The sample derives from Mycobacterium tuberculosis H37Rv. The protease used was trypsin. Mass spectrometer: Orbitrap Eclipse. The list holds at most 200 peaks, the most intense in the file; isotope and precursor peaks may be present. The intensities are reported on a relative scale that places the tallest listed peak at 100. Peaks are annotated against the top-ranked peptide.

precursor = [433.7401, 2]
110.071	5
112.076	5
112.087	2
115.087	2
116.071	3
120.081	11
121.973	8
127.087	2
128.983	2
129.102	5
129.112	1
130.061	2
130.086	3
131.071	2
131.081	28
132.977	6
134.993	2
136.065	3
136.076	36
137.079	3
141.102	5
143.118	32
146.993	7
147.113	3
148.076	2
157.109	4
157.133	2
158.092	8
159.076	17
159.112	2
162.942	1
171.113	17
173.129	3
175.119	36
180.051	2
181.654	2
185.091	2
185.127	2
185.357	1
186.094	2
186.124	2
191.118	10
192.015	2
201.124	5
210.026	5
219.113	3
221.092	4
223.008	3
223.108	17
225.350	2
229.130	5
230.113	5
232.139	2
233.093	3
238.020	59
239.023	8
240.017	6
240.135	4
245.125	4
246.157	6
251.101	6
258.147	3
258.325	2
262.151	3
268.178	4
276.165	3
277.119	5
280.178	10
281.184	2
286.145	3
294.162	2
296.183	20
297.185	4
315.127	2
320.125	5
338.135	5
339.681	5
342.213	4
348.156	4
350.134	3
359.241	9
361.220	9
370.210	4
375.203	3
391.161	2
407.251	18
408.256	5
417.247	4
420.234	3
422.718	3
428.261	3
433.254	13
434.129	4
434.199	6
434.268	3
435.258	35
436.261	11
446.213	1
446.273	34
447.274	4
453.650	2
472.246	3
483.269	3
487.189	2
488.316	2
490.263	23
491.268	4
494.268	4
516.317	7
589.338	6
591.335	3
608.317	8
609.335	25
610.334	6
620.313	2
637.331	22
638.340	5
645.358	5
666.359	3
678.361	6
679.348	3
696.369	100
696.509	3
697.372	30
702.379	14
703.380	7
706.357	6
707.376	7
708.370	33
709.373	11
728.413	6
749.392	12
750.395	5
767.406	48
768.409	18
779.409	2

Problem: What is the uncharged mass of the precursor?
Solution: 865.466 Da, obtained as 2 × (m/z − 1.00728).

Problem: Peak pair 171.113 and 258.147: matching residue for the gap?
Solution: The residue matching the gap of 87.034 is serine (S), residue mass 87.032.

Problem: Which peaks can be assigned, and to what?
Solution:
112.087 → R-NH3 immonium
136.076 → Y immonium
137.079 → Y immonium iso1
143.118 → a2
157.109 → y1-H2O
157.133 → int LA-CO
158.092 → y1-NH3
171.113 → b2
173.129 → int SL-CO
175.119 → y1
185.127 → int LA
201.124 → int SL
223.108 → int SY-CO
229.130 → y2-NH3
233.093 → int SY-H2O
240.135 → b3-H2O
246.157 → y2
251.101 → int SY
258.147 → b3
320.125 → int SYS-H2O
338.135 → int SYS
339.681 → y6-H2O++
342.213 → y3-NH3
359.241 → y3
375.203 → y7-H2O++
428.261 → y4-H2O
446.273 → y4
447.274 → y4 iso1
609.335 → y5
610.334 → y5 iso1
678.361 → y6-H2O
679.348 → y6-NH3
696.369 → y6
697.372 → y6 iso1
749.392 → y7-H2O
750.395 → y7-H2O iso1
767.406 → y7
768.409 → y7 iso1

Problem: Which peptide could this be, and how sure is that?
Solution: VASYSLAR - secure, 99%
Likely co-fragmented peptide: SAAFEVSR, charge 2, m/z 433.72; its peaks: b2 159.076, b3 230.113, y2 262.151, y3 361.220, y4 490.263, y5 637.331, y6 708.370, y7 779.409